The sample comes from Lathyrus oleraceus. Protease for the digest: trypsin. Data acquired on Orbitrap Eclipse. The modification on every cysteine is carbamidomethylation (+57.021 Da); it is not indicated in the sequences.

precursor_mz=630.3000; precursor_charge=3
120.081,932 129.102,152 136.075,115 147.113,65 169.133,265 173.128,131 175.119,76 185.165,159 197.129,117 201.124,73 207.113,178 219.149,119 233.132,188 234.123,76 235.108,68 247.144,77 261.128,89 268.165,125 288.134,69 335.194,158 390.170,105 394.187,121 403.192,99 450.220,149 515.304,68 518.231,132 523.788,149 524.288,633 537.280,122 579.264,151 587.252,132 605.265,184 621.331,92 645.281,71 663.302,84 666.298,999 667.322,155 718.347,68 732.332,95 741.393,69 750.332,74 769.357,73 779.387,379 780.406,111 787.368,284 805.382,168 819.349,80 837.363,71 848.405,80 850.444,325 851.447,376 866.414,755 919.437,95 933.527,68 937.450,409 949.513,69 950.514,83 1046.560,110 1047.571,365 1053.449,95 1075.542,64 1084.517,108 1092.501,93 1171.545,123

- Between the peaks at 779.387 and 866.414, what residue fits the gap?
  A gap of 87.027 fits serine (S), residue mass 87.032.

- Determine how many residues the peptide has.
  A total of 17 residues.

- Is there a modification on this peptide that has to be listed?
  Yes. To report: oxidation on M1.

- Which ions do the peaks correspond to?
  Imm-F 120.081
y1-H2O 129.102
y1 147.113
int SL-CO 173.128
b2-CH4SO 197.129
int SL 201.124
int SF-CO 207.113
a2 233.132
int SF 235.108
b2 261.128
y3 335.194
b3 390.170
y4 450.220
b4 518.231
y5 579.264
b5-H2O 587.252
b5 605.265
y6 666.298
b6 718.347
y7 779.387
b7-H2O 787.368
b7 805.382
y8-H2O 848.405
y8 866.414
y9-H2O 919.437
y9 937.450
y10 1084.517
b10-H2O 1092.501
y11 1171.545

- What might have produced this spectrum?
  M[+15.9949]IEQSLSFASLSEDSTK
Assignment confidence: confident, 99%
Likely co-fragmented peptide: LVPVALEGSAFR, 2+, precursor 629.86. Ions: y1 175.119, y5 537.280, y8 850.444, y9 949.513, y10 1046.560